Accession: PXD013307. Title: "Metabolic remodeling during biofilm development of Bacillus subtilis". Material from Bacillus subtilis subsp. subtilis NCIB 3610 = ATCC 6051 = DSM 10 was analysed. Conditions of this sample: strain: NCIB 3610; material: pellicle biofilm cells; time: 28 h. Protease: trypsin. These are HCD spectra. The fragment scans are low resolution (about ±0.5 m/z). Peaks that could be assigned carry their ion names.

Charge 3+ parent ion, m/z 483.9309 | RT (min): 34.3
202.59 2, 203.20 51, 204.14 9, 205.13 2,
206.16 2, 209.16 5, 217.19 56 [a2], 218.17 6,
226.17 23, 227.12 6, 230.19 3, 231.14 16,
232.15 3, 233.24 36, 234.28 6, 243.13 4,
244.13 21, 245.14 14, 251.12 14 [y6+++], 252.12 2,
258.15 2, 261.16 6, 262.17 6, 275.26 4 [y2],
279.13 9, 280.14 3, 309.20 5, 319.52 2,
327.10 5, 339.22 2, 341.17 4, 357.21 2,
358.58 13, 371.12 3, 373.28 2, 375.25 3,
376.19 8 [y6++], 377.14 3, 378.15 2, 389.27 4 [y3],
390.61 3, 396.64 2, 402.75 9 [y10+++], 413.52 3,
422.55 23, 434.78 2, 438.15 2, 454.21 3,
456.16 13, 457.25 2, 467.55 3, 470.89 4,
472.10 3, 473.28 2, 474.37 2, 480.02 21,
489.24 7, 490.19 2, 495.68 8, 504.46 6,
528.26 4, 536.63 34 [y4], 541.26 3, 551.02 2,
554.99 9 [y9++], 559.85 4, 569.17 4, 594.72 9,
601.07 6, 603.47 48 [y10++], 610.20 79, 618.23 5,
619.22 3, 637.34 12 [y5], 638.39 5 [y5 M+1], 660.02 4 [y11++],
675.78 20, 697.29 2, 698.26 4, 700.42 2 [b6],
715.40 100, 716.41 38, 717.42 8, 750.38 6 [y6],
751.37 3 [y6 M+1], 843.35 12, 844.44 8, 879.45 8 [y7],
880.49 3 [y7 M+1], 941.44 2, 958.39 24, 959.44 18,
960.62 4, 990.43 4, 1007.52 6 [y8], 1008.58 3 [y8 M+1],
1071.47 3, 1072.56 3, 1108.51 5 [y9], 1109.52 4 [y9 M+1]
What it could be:
  MLPTQEITFNKK	high, 99%
Formula: C65H108N16O19S
Theoretical neutral mass: 1448.7697 Da
Error: +0.8 ppm
Intensity explained: 24%
Protein match: Sporulation protein YdcC (ydcC, P96619)
Position in protein: 159-170
Species: Bacillus subtilis
Residues whose order the peaks leave open: none